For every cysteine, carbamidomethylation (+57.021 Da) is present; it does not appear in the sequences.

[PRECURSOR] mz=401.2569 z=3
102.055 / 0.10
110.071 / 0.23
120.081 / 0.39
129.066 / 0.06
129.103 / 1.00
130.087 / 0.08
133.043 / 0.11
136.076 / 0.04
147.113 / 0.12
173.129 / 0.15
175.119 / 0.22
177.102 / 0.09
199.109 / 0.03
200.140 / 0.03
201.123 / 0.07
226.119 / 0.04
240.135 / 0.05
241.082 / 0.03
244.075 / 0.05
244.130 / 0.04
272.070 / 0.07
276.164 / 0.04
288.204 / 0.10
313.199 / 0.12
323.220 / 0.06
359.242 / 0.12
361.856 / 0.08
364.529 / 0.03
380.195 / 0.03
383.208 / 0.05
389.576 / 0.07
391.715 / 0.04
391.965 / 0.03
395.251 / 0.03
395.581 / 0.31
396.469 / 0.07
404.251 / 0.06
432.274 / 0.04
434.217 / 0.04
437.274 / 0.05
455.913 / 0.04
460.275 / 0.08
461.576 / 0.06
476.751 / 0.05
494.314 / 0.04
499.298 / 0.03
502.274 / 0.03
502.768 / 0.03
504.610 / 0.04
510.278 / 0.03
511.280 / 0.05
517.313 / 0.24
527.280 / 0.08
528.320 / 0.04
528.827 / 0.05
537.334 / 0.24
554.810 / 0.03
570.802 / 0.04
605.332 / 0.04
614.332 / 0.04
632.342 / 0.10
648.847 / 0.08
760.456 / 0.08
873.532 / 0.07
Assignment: KSIIDKIKEK [99%]
Error: +3.9 ppm
Intensity explained: 39%
What each peak is:
imm. E: 102.055
y1-H2O: 129.103
y1-NH3: 130.087
y1: 147.113
b2-NH3: 199.109
y5++: 323.220
prec-H2O+++: 395.251
prec-NH3+++: 395.581
y3: 404.251
y7++: 437.274
b9++: 528.320
y9-NH3++: 528.827
y9++: 537.334
y6: 760.456
y7: 873.532

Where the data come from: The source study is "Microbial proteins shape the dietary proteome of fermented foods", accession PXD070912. Sample details: material: tempeh; extract: SDS lysate, S-Trap tryptic peptides. Proteins were digested with trypsin. Instrument and fragmentation method: Orbitrap Exploris 480, HCD.